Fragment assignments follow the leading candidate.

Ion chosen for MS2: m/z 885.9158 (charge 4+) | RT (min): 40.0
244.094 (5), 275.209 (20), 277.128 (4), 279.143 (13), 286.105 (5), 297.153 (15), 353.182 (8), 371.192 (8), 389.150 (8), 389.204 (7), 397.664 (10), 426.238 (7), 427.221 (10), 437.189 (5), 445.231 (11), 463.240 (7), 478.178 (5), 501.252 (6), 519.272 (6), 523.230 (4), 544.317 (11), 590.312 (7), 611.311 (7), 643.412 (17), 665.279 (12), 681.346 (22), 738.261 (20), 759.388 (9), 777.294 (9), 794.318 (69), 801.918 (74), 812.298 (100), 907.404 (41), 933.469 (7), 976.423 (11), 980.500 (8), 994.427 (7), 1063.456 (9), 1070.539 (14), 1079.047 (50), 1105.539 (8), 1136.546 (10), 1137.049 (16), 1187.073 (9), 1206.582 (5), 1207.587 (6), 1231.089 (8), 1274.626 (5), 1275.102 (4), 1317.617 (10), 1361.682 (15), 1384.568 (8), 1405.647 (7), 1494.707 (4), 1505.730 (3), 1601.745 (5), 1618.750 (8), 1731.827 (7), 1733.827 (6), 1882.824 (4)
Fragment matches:
244.094 internal-NE
275.209 y2
389.150 b7-NH3(2+)
397.664 b7(2+)
437.189 b4
665.279 b6
777.294 b7-NH3
794.318 b7
907.404 b8
933.469 y8
976.423 b9-H2O
994.427 b9
1063.456 b10-H2O
1070.539 y19-NH3(2+)
1079.047 y19(2+)
1136.546 y20(2+)
1137.049 y20(2+)+i
1187.073 y21(2+)
1317.617 y24(2+)
1384.568 b13
1405.647 y12
1601.745 y14-NH3
1618.750 y14
1731.827 y15
Top candidate: NAHNNNEISSSTDPTNIINVNDKDNENSVDKK (probable, 90%)
Modifications: none | Formula: C142H230N46O60 | Calculated mass: 3539.6360 Da | Mass error: -0.5 ppm | Intensity explained: 44% | Cleavages seen: 13 of 31 | From protein: Glutamic acid-rich protein GARP (PF3D7_0113000, Q9U0N1) | Residues: 89-120 | Taxon: Plasmodium falciparum | Order taken from the database: N1-N4, P14-I17, N19-V20, N21-D24, N25-D30

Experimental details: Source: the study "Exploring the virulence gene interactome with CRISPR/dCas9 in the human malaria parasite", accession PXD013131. Sampled organism(s): Plasmodium falciparum 3D7. Experimental condition: strain: 3D7. Protein digestion was performed with trypsin. Spectra were recorded on Q Exactive HF-X using HCD fragmentation.